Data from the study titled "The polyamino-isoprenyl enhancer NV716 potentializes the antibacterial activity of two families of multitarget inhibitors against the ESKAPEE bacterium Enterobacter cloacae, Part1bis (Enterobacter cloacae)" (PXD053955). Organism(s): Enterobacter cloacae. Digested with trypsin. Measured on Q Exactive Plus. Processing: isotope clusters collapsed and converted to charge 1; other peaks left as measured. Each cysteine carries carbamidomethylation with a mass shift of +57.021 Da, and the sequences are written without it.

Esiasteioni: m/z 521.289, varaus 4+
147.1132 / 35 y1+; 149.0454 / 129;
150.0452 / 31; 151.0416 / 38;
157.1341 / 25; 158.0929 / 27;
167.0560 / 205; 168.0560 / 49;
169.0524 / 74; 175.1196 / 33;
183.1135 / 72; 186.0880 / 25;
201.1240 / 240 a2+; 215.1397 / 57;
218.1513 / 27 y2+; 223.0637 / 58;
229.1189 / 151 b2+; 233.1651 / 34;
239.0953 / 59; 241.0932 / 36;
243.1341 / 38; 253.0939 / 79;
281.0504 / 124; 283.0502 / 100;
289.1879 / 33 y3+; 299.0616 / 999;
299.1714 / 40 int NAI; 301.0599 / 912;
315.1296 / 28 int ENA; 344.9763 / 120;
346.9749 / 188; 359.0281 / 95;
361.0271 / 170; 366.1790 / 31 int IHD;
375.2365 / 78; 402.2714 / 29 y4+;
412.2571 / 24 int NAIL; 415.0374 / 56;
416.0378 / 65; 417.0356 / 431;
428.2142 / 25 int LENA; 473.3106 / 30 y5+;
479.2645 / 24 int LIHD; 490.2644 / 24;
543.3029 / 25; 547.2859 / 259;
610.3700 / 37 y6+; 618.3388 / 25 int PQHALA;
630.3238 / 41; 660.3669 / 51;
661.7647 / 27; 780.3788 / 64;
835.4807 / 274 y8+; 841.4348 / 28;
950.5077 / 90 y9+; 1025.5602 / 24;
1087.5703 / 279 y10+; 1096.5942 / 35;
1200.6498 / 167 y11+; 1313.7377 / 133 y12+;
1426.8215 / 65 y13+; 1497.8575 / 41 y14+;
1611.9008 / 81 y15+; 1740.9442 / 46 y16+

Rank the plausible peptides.
- LDLENAILIHDPQHALAAK - 99%

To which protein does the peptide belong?
CDP-diacylglycerol--serine O-phosphatidyltransferase (TUM16652_45140, A0ABD0C075), residues 383 to 401; number of other genes with the same peptide: 1.